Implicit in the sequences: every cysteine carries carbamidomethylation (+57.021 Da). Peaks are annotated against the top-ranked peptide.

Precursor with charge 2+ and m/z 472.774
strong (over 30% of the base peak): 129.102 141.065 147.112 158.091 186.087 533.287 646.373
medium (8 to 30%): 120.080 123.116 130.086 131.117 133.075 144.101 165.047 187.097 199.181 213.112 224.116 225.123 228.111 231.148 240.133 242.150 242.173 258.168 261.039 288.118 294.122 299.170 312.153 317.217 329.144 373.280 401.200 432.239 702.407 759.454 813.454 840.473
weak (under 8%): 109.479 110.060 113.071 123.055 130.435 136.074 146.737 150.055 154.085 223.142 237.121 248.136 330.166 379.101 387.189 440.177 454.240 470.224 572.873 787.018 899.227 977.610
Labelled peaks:
y1: 147.112
y3: 317.217
y4: 432.239
y5: 533.287
y6: 646.373
y7: 759.454
b2: 186.087
b3: 299.170
y1-H2O: 129.102
y1-NH3: 130.086
a2: 158.091
int(TDA): 288.118
int(LTD-H2O): 312.153
int(LTD): 330.166
int(LTDA): 401.200
Rank 1: NAILTDAVK (secure, 99%)
Chemical formula: C41H73N11O14
Calculated mass: 943.5338 Da
Intensity explained: 49%
Bond coverage: 6 of 8
Protein: Pyruvate carboxylase (DASC09_051060, A0AAV5QSU1)
Protein positions: 275-283

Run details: This one is from Saccharomycopsis capsularis. The sample: strain: CBS7262; material: cells; treatment: sporulation conditions; medium: YM agar; time: 24 days at 25°C. Digestion protease: trypsin. The experiment used Q Exactive as its mass spectrometer. Note that fragments of known charge are reported as if singly charged.